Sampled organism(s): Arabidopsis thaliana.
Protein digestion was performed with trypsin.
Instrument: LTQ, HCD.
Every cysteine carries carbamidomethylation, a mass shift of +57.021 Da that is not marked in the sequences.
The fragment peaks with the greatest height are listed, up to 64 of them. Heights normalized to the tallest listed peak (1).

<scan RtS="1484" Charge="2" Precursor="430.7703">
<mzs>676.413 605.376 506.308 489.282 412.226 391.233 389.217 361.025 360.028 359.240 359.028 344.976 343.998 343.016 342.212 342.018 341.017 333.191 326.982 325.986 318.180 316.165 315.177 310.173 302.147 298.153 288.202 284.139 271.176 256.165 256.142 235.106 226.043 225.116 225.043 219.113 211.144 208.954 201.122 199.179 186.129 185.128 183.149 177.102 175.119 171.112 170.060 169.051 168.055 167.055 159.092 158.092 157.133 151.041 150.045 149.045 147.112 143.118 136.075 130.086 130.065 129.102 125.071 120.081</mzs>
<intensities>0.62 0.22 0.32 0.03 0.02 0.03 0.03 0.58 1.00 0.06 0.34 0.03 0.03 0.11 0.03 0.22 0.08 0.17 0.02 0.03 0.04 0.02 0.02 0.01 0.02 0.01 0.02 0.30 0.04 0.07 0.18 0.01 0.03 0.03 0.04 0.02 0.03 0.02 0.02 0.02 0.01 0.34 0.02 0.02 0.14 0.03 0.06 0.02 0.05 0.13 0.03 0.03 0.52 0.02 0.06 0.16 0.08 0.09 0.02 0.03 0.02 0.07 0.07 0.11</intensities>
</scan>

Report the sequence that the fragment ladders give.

A precursor at m/z 430.7703 with charge 2+ means a neutral mass of 859.526 Da.

y ladder (C-terminus first), start = water + proton (19.018):
y1 175.119: +156.101 = R
y2 288.202: +113.083 = L/I
y3 359.240: +71.038 = A
y4 506.308: +147.068 = F
y5 605.376: +99.068 = V
y6 676.413: +71.037 = A
Subtract the last y ion from the whole peptide (MH+): 184.12 = a gap consistent with A + L/I

b series (read from the N-terminus; start 1.007, a proton):
b2 185.128: +184.121 = a gap consistent with A + L/I
b3 256.165: +71.037 = A

Partial sequence: [184.121 Da]AVFALR. Any L could be I.

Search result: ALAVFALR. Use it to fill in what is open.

The gap of 184.121 is AL, calculated 184.121.
Total: 859.528 Da calculated, 859.526 Da from the precursor.

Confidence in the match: 99%
Peak assignments: y1+ (175.119); y2+ (288.202); y3+ (359.240); y4+ (506.308); y5+ (605.376); y6+ (676.413); b2+ (185.128); b3+ (256.165); y1-NH3+ (158.092); y2-NH3+ (271.176); y3-NH3+ (342.212); y4-NH3+ (489.282); a2+ (157.133); int(AVF) (318.180); int(AVFA) (389.217); immonium F (120.081)